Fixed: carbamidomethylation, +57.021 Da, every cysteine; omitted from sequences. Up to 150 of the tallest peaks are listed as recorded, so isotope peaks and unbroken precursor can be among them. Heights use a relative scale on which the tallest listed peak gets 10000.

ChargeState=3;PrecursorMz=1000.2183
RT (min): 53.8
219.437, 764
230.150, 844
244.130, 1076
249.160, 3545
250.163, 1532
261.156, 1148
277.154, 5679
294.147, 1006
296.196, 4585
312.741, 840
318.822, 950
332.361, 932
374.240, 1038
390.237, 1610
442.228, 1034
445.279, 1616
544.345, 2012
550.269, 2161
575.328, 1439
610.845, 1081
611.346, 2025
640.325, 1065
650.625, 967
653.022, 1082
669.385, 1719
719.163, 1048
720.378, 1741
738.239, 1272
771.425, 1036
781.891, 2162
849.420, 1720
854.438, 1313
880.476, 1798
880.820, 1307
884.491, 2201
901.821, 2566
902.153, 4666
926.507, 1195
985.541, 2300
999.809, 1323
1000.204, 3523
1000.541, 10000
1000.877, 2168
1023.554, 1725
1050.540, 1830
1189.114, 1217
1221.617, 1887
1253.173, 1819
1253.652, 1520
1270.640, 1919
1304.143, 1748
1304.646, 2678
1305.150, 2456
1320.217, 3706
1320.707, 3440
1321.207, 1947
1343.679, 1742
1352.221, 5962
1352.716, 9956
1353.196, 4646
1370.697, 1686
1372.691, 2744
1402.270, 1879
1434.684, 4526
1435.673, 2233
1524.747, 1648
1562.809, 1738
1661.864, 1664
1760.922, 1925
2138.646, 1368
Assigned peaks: y2 (294.15); y5 (550.27); y7 (720.38); y8 (849.42); y14 (1434.68); y15 (1562.81); y15^2+ (781.89); y16 (1661.86); y17 (1760.92); y20^2+ (1023.55); y25^2+ (1253.17); y27^2+ (1352.22); y27^3+ (901.82); b3 (296.20); y2-64 (230.15); y9-64 (884.49); y10-64 (985.54); y14-64 (1370.70); y27-64^2+ (1320.22); y27-17^2+ (1343.68); y27^3+ isotope (902.15); y27^2+ isotope (1352.72)
Putative IDs:
#1 VPVPTGSTTLLTAVVKGDNVTVEGINAAM(ox)K (strong)
Chemical formula: C130H224N34O44S | Calculated mass: 2997.6056 Da | Precursor error: +9.1 ppm | Bond coverage: 11 of 29 | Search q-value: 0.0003 | Precursor neutral mass: 2997.633 Da | Residues whose order the peaks leave open: V1-V3, P4-T5, G6-L10, L11-A13, G17-V22, G24-I25, N26-A28, M29-K30

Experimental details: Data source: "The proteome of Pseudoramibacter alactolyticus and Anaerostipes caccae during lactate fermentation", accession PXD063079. The study's record names Anaerostipes caccae and Pseudoramibacter alactolyticus. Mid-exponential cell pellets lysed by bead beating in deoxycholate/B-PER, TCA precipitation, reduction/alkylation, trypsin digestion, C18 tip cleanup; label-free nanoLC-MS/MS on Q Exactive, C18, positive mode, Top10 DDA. Experimental condition: material: cells; time: mid-exponential phase. Proteins were cut into peptides with trypsin. The instrument was Q Exactive, and the fragmentation method was HCD.